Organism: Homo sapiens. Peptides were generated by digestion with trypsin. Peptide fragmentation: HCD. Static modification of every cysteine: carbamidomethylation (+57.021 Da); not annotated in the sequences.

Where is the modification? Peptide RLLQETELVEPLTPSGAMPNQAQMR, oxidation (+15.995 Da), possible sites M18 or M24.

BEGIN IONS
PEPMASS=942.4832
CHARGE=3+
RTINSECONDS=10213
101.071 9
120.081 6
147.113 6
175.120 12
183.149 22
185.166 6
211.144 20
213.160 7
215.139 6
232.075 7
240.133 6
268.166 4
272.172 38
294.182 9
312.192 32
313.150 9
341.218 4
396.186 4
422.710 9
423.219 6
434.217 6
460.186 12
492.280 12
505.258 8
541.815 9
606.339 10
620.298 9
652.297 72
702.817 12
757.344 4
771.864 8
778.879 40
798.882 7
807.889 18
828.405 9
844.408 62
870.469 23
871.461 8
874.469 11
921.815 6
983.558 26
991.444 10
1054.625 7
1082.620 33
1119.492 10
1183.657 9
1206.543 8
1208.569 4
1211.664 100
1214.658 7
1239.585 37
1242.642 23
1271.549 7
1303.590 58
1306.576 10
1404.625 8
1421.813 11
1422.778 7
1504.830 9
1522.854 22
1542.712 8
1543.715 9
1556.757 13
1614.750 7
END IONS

The residue carrying it is M18: RLLQETELVEPLTPSGAM[Oxidation]PNQAQMR. Looking at y7 2+ at 422.710, y4 at 505.258 and y7 at 844.408, the match is with M18, not with M24.

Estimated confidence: 99%
Identified fragments: {"b10": 1211.664, "y12 2+": 652.297, "y7": 844.408, "y12": 1303.590, "y12-CH4SO": 1239.585, "b9": 1082.620, "int PLT": 312.192, "b8": 983.558, "b7": 870.469, "b13": 1522.854, "int PL-CO": 183.149, "int PL": 211.144, "y15 2+": 807.889, "y13 2+": 702.817, "b8 2+": 492.280, "int PSGAM[Oxidation]": 460.186, "y1": 175.120, "b12": 1421.813, "y10": 1119.492, "b10 2+": 606.339, "y8": 991.444, "y7 2+": 422.710, "Q immonium": 101.071, "y12-CH4SO 2+": 620.298, "b13-H2O": 1504.830, "int PLT-H2O": 294.182, "b9 2+": 541.815, "int PSGA": 313.150, "y4": 505.258, "y13": 1404.625, "y11": 1206.543, "y15-H2O 2+": 798.882, "int LV": 213.160, "a9": 1054.625, "y15": 1614.750, "int LV-CO": 185.166, "y3": 434.217, "int LT": 215.139}